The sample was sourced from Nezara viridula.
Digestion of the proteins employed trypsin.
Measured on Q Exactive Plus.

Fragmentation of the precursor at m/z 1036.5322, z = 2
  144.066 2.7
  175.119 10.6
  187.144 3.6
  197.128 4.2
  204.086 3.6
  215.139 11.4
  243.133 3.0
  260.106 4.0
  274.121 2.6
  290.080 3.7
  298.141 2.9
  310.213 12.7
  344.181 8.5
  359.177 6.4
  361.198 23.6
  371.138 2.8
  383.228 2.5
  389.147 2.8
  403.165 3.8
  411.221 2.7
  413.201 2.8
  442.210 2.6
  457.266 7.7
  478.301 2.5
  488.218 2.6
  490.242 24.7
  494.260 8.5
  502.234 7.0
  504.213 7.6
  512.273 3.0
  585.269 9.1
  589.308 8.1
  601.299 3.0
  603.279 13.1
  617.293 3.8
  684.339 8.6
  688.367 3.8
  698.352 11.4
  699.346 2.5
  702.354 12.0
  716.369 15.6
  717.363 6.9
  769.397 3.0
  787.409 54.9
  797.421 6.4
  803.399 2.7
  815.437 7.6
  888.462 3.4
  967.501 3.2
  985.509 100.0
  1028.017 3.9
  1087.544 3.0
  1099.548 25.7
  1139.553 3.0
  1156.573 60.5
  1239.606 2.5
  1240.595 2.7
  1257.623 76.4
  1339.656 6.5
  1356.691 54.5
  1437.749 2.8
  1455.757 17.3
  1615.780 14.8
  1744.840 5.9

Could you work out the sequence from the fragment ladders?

The precursor sits at m/z 1036.5322 with charge 2+, so the neutral mass is 2071.050 Da.

Series: y; read from: C-terminus; start: water plus a proton (19.018):
y1 175.119: +156.101 = R
y2 361.198: +186.079 = W
y3 490.242: +129.044 = E
y4 589.308: +99.066 = V
y6 787.409: +198.101 = a gap (could be P + T, in either order)
y7 888.462: +101.053 = T
y8 985.509: +97.047 = P
y9 1099.548: +114.039 = N
y10 1156.573: +57.025 = G
y11 1257.623: +101.050 = T
y12 1356.691: +99.068 = V
y13 1455.757: +99.066 = V
y14 1615.780: +160.023 = C(+57.02)
y15 1744.840: +129.060 = E
What is left from the last y ion to MH+: 327.22 = unidentified residues

Reading from the N-terminal end, the b series starts at a proton (1.007):
b2 215.139: +214.132 = a gap (could be L/I + T, in either order)
b4 457.266: +242.127 = a gap (could be E + L/I, or K + N, in either order)
b5 617.293: +160.027 = C(+57.02)
b6 716.369: +99.076 = V
b7 815.437: +99.068 = V
b? 1087.544: +272.107 = unidentified residues

Given the precursor mass, the b ion at 215.139 and the y ion at 1744.840 break bonds that are 113.09 apart: L/I

These steps get as far as [214.132]LEC[Carbamidomethyl]VVTGNPT[198.101]VEWR, leaving the gaps open. L is written for L/I.

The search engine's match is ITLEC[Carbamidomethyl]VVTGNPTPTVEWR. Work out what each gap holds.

214.132 Da is IT, whose residues add up to 214.132.
198.101 Da is PT, whose residues add up to 198.100.
Its calculated mass is 2071.041 Da, and the precursor gives 2071.050.

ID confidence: 0.99
Annotated peaks:
175.119  y1 +R
361.198  y2 +W
490.242  y3 +E
589.308  y4 +V
787.409  y6 +PT
888.462  y7 +T
985.509  y8 +P
1099.548  y9 +N
1156.573  y10 +G
1257.623  y11 +T
1356.691  y12 +V
1455.757  y13 +V
1615.780  y14 +C[Carbamidomethyl]
1744.840  y15 +E
215.139  b2 +IT
457.266  b4 +LE
617.293  b5 +C[Carbamidomethyl]
716.369  b6 +V
815.437  b7 +V
1087.544  b10 +TGN
769.397  y6-H2O
967.501  y8-H2O
1139.553  y10-NH3
1239.606  y11-H2O
1240.595  y11-NH3
1339.656  y12-NH3
1437.749  y13-H2O
197.128  b2-H2O
310.213  b3-H2O
698.352  b6-H2O
797.421  b7-H2O
187.144  a2
688.367  a6
1028.017  prec-NH3++
243.133  int(LE)
260.106  int(C[Carbamidomethyl]V)
290.080  int(EC[Carbamidomethyl])
344.181  int(TLE)
359.177  int(C[Carbamidomethyl]VV)
371.138  int(EC[Carbamidomethyl]V-H2O)
389.147  int(EC[Carbamidomethyl]V)
403.165  int(LEC[Carbamidomethyl])
488.218  int(EC[Carbamidomethyl]VV)
502.234  int(LEC[Carbamidomethyl]V)
504.213  int(TLEC[Carbamidomethyl])